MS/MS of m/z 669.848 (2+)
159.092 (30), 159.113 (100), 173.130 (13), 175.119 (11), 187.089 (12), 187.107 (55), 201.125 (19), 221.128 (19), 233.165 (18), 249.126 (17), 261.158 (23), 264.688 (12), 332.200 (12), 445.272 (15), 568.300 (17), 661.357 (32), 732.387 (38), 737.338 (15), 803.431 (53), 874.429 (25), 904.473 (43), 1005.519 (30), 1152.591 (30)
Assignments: 159.113 [a2], 187.107 [b2], 221.128 [FT-CO internal], 249.126 [FT internal], 261.158 [y2], 445.272 [y4], 661.357 [y6], 732.387 [y7], 803.431 [y8], 904.473 [y9], 1005.519 [y10], 1152.591 [y11]
Peptide matches:
  SVFTTAASELANK (0.99)
PTMs: none
Elemental formula: C58H95N15O21
Calculated monoisotopic mass: 1337.6827 Da
Explained intensity: 71%
Bonds covered: 8 of 12
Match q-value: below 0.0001
Observed mass: 1337.681 Da

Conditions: Sample source (organism): Mus musculus. Cleaved with trypsin. Acquired on Orbitrap Exploris 480 with HCD.